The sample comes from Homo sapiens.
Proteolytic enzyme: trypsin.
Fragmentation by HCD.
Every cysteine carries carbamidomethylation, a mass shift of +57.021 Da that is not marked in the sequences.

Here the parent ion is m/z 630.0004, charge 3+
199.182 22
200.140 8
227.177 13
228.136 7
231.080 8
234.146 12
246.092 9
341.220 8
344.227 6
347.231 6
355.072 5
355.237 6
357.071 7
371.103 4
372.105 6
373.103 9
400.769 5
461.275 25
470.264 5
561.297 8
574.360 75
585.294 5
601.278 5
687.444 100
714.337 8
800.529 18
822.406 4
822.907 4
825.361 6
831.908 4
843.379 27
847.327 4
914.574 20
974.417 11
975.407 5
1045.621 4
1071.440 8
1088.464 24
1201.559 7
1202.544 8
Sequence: LLQDDEEMNILINLSK, near certain, 99%
Formula: C81H138N20O29S
Calculated monoisotopic mass: 1886.9659 Da
Precursor mass error: +7.1 ppm
Matched intensity: 86%
Bonds covered: 13 of 15
From protein: Dual specificity calcium/calmodulin-dependent 3',5'-cyclic nucleotide phosphodiesterase 1C (PDE1C, Q14123)
Organism: Homo sapiens
Stretches of unproven order: S15-K16
Fragment ions: a2 199.182 | internal NI-CO 200.140 | b2 227.177 | internal NI 228.136 | y2 234.146 | internal MN 246.092 | internal NIL 341.220 | y6^2 344.227 | y3 347.231 | b3 355.237 | y7^2 400.769 | y4 461.275 | b4 470.264 | y5 574.360 | b5 585.294 | y6 687.444 | b6 714.337 | y7 800.529 | y14-H2O^2 822.406 | y14-H2O^2 isotope 822.907 | b7-H2O 825.361 | b7 843.379 | y8 914.574 | b8 974.417 | y9 1045.621 | b9-NH3 1071.440 | b9 1088.464 | b10 1201.559